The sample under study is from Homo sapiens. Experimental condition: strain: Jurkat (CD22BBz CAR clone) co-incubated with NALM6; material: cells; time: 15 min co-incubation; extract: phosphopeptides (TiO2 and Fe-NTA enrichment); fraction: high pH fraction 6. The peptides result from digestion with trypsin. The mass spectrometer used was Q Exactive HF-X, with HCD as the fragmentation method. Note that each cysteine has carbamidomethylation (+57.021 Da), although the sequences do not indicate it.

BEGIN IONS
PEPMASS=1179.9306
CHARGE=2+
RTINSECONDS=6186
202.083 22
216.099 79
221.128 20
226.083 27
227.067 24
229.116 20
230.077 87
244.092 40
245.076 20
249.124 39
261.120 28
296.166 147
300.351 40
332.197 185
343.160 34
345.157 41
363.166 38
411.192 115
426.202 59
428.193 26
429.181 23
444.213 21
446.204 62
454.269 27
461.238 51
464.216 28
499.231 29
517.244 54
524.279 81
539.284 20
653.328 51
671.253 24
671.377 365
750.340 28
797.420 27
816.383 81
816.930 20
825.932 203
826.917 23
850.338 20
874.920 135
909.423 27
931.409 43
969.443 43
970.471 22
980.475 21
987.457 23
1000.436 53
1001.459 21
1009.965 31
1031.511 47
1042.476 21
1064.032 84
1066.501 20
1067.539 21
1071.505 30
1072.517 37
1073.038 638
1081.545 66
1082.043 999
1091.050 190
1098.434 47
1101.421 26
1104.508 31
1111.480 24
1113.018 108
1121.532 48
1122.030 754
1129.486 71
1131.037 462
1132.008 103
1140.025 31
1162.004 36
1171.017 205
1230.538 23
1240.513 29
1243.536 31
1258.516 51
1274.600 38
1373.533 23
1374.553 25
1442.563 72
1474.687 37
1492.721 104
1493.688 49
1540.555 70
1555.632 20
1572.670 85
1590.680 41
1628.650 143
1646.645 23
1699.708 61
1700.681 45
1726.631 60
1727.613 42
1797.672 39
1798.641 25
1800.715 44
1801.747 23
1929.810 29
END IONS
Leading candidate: NTFTAWS(+79.97)DEES(+79.97)DYEIDDR(+6.02), probability 80%; or NTFT(+79.97)AWSDEES(+79.97)DYEIDDR(+6.02), probability 10%
From protein: La-related protein 1 (LARP1, Q6PKG0)
Annotated peaks (best match): y2 (296.166), y3 (411.192), y6 (816.383), y4 (524.279), b2 (216.099), y9-H3PO4 (1129.486), y12-H3PO4 (1540.555), b4-H2O (446.204), y13-H3PO4 (1726.631), b5-H2O (517.244), y8-H3PO4 (1000.436), y10-H3PO4 (1258.516), y5 (653.328), y7 (931.409), b3-H2O (345.157), y14-H3PO4 (1797.672), b3 (363.166), b4 (464.216), y11-H3PO4 (1373.533)